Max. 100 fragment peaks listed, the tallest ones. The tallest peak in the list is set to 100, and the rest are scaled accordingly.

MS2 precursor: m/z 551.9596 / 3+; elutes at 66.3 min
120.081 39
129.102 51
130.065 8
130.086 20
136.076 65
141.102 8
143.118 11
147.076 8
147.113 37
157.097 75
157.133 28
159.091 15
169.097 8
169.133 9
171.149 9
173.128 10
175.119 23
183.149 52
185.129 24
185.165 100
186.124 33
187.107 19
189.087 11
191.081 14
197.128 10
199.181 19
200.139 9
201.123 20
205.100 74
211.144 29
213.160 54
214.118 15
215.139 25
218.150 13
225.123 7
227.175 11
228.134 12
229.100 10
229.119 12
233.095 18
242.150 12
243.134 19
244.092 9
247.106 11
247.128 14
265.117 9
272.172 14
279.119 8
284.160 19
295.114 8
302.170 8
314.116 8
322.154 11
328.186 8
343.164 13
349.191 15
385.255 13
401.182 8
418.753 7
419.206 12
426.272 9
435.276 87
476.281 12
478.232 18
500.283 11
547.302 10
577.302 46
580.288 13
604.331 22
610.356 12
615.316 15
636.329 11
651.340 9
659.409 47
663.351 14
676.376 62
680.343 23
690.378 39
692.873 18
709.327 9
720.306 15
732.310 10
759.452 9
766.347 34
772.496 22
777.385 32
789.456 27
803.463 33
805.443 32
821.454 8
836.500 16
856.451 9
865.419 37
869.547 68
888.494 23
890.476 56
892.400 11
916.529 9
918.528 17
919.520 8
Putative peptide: SAGHNLEGVIVVEMAK - 0.99
Mods: none
Molecular formula: C71H120N20O23S
Calculated mass: 1652.8556 Da
Explained intensity: 19%
Bonds covered: 10 of 15
Precursor neutral mass: 1652.857 Da
Identified fragments: y6 at 676.38 | y1-H2O at 129.10 | y5 at 577.30 | y1 at 147.11 | b9 at 865.42 | b8 at 766.35 | y7 at 789.46 | y2-NH3 at 201.12 | y1-NH3 at 130.09 | y4 at 478.23 | y3 at 349.19 | y2 at 218.15 | b6 at 580.29 | b7 at 709.33 | y2-H2O at 200.14

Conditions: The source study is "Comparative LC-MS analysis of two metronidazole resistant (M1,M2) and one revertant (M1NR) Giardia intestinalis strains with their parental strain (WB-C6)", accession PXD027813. This one is from Giardia lamblia ATCC 50803. The sample: material: trophozoite cells; medium: TYI-S-33; strain: WB-C6; genotype: parental, metronidazole sensitive. Proteolysis was carried out with trypsin. MS instrument: Q Exactive Plus | fragmentation: HCD.